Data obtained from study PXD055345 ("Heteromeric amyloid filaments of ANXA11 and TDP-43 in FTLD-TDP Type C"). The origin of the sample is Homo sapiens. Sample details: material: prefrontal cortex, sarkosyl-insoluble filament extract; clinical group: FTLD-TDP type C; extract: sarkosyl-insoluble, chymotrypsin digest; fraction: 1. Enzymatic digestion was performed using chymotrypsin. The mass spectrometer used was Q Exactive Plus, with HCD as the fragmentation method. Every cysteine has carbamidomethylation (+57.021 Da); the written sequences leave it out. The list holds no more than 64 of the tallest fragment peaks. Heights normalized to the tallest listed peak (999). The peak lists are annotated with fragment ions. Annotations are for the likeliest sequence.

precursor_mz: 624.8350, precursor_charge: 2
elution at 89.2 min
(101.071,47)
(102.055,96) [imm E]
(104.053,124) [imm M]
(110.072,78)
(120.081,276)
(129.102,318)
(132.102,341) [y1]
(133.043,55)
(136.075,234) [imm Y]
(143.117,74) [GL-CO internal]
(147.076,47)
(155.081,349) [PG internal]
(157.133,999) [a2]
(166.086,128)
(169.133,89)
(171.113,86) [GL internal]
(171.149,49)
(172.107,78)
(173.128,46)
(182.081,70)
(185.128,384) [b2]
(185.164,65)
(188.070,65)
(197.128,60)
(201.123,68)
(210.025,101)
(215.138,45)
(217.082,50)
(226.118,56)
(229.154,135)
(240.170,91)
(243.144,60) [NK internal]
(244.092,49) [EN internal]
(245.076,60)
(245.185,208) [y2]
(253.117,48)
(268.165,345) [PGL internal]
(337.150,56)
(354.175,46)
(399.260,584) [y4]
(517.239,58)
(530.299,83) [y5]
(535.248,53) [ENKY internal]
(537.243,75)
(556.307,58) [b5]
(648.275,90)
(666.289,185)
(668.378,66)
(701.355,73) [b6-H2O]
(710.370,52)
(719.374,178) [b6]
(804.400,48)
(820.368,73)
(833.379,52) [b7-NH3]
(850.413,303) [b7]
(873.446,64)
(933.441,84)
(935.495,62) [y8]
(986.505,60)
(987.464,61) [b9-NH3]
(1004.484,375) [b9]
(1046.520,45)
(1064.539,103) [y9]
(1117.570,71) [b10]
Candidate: AIENKYMPGLL
P(correct): 99%
Molecular formula: C57H93N13O16S
Mass error: -2.4 ppm
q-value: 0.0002
Measured neutral mass: 1247.655 Da